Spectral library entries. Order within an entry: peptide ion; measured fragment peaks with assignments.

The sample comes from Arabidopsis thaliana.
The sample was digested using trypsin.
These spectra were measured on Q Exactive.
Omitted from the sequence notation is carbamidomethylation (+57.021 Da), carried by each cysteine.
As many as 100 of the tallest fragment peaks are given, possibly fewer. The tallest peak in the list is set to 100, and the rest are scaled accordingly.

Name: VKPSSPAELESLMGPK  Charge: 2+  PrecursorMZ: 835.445
432.223(3) (y4);
545.308(1) (y5);
569.257(2) (internal PSSPAE);
586.309(10) (y11++);
620.822(7) (y12-H2O++);
629.826(9) (y12++);
632.344(5) (y6);
644.327(2);
682.340(1);
703.859(1);
712.861(3) (y14-H2O++);
721.863(51) (y14++);
740.382(1);
745.411(1);
761.386(7) (y7);
776.906(2) (y15-H2O++);
785.909(14) (y15++);
811.384(1);
826.428(1);
874.470(10) (y8);
1003.513(10) (y9);
1011.502(1);
1074.554(9) (y10);
1142.537(2);
1153.598(1) (y11-H2O);
1171.604(60) (y11);
1199.567(2);
1210.633(4);
1240.621(2) (y12-H2O);
1258.637(22) (y12);
1327.657(3) (y13-H2O);
1345.669(24) (y13);
1355.657(3);
1424.718(5) (y14-H2O);
1442.722(100) (y14)
Conf.: almost certain

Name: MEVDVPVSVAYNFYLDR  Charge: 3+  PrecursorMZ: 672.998
360.160(10) (b3);
475.186(20) (b4);
499.064(9);
566.292(31) (y4);
574.255(44) (b5);
655.899(9);
668.368(12);
713.367(23) (y5);
758.345(9);
827.404(56) (y6);
839.394(12) (b8-H2O);
857.397(11) (b8);
990.468(100) (y7);
1061.502(88) (y8);
1247.609(54) (y10)
Conf.: almost certain

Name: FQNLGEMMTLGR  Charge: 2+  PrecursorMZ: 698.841
390.178(16) (b3);
577.317(9) (y5);
616.305(3) (y11-H2O++);
708.357(21) (y6);
837.389(8) (y7);
894.416(87) (y8);
1007.499(26) (y9);
1104.505(13) (y10-NH3);
1121.543(100) (y10);
1232.574(13) (y11-NH3);
1260.560(9)
Conf.: almost certain

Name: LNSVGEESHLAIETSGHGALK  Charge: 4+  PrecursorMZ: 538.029
338.186(15) (y10+++);
369.207(13);
409.222(5) (internal SHLA);
512.220(6);
525.313(4) (y5);
540.209(9);
550.270(7);
556.106(5);
579.294(28) (y17+++);
582.340(12) (y6);
615.800(4);
625.303(7);
653.292(19);
669.367(21) (y7);
698.341(27);
703.330(5);
711.388(4);
715.946(4);
724.333(23);
738.842(15);
770.421(32) (y8);
775.405(11) (y15++);
795.379(7);
825.406(6);
837.407(18);
859.943(13);
868.442(100) (y17++);
877.461(11);
881.453(9) (y9-H2O);
899.454(29) (y9);
917.977(11) (y18++);
937.479(6);
966.456(14);
1012.548(21) (y10);
1083.586(44) (y11);
1196.667(19) (y12)
Conf.: almost certain